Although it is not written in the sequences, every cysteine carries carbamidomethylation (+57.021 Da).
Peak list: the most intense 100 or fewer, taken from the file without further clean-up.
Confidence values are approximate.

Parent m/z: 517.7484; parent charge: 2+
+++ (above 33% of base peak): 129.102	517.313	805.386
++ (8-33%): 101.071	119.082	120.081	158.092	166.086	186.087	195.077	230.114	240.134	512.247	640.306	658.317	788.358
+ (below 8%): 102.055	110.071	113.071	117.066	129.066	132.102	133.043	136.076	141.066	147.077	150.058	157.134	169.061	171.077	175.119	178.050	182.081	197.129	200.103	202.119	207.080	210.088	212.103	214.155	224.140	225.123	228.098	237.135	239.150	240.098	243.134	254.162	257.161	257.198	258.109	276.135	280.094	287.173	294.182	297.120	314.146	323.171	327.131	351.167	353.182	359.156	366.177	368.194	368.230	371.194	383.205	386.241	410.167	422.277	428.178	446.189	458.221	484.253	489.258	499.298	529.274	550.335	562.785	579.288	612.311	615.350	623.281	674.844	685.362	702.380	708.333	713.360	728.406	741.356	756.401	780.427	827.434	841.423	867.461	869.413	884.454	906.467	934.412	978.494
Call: TQPREEQF
Confidence: confident, 99%
Mods: none
Precursor error: -0.6 ppm
Measured neutral mass: 1033.482 Da
Specificity: one end was not made by the enzyme
Interpreted peaks:
166.09: y1 +F
708.33: y5
805.39: y6 +P
230.11: b2 +TQ
612.31: b5 +PRE
741.36: b6 +E
869.41: b7 +Q
276.14: y2-H2O
788.36: y6-NH3
458.22: y7-H2O++
212.10: b2-H2O
202.12: a2
713.36: a6
841.42: a7
383.21: int PRE
512.25: int PREE
640.31: int PREEQ
101.07: immonium Q
102.06: immonium E
120.08: immonium F

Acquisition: The biological material was derived from Caenorhabditis elegans. Experimental condition: strain: syp-4::ha(ie29); gfp::cosa-1(meIs8); genotype: HA-tagged SYP-4, GFP-tagged COSA-1; material: meiotic nuclei from germline; time: young adult (48 hours after L1); medium: peptone-enriched nematode growth medium with E. coli OP50; treatment: bait: anti-HA antibody (SYP-4::HA); extract: anti-HA immunoprecipitation, in-gel digestion. The enzyme used for digestion was chymotrypsin.